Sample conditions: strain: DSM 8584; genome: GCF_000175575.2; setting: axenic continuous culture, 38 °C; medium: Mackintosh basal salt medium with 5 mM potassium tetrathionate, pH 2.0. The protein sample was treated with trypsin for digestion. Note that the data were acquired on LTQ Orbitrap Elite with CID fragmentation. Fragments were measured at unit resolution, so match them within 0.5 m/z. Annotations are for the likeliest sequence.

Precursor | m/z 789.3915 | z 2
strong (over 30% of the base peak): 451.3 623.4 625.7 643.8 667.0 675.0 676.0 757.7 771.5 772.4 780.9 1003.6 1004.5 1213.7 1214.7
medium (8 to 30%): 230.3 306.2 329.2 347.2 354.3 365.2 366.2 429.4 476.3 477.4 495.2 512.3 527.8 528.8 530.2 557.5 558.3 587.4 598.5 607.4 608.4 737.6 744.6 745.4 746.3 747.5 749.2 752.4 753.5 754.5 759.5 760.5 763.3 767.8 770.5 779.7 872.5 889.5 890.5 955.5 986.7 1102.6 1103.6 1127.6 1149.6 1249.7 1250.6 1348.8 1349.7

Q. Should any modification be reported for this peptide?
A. No modifications to list.

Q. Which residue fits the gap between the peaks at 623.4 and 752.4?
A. Spacing 129.0 -> glutamate (E), residue mass 129.0.

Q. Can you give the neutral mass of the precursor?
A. M = (m/z − 1.00728) × 2 = 1576.768 Da.

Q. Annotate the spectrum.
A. 451.3 is y3 | 623.4 is y5 | 752.4 is y6 | 889.5 is y7 | 1003.6 is y8 | 1102.6 is y9 | 1249.7 is y10 | 625.7 is y10^2 | 1348.8 is y11 | 675.0 is y11^2 | 230.3 is b2 | 329.2 is b3 | 476.3 is b4 | 955.5 is b8 | 1127.6 is b10 | 872.5 is y7-NH3 | 557.5 is b5-H2O | 558.3 is b5-NH3 | 753.5 is y6 isotope | 890.5 is y7 isotope | 1004.5 is y8 isotope | 1103.6 is y9 isotope | 1250.6 is y10 isotope | 1349.7 is y11 isotope

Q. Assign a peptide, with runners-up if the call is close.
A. TQVFVNHEGDLYR
Match confidence: 99%
Could also be: none in contention

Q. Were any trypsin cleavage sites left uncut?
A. No.